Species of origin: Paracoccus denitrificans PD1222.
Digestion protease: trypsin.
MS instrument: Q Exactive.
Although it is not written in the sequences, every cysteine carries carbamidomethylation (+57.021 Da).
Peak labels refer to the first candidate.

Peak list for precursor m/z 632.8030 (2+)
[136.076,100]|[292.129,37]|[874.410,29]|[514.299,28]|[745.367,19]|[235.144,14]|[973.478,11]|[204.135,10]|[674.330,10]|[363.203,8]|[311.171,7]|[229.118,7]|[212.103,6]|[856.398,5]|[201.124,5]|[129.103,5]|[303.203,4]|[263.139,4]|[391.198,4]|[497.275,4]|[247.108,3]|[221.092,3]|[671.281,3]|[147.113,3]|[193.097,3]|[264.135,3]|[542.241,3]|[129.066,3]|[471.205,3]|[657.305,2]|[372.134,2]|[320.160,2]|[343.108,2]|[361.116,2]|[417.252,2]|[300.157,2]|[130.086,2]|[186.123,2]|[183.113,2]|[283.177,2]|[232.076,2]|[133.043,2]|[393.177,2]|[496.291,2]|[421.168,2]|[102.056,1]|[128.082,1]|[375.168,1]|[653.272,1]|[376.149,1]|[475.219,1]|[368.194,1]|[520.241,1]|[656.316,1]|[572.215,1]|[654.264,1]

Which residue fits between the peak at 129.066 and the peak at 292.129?
The observed gap, 163.063, agrees with the residue mass of tyrosine (Y), 163.063.

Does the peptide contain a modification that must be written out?
Modifications to report: none.

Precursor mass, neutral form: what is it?
1263.591 Da = 2 × (m/z − 1.00728).

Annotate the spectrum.
Imm-E (102.056), b2 (129.066), y1-H2O (129.103), y1-NH3 (130.086), Imm-C(cam) (133.043), Imm-Y (136.076), y1 (147.113), y2-H2O (186.123), int. GY-CO (193.097), int. VE-CO (201.124), y2 (204.135), int. PN (212.103), int. GY (221.092), int. VE (229.118), int. AC (232.076), int. YV-CO (235.144), int. YV (263.139), a3 (264.135), b3 (292.129), int. VEA (300.157), y3 (303.203), int. PNV (311.171), int. GYV (320.160), int. EAC-H2O (343.108), int. EAC (361.116), a4 (363.203), int. PNVG (368.194), int. CPN (372.134), b4 (391.198), int. CPNV (471.205), y5-NH3 (497.275), y5 (514.299), b5 (520.241), y6-NH3 (657.305), y6 (674.330), y7 (745.367), y8-H2O (856.398), y8 (874.410), y9 (973.478)

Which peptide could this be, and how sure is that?
AGYVEACPNVGK, 0.99

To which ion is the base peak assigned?
The ion at m/z 136.076 is Imm-Y, corresponding to the immonium ion of tyrosine.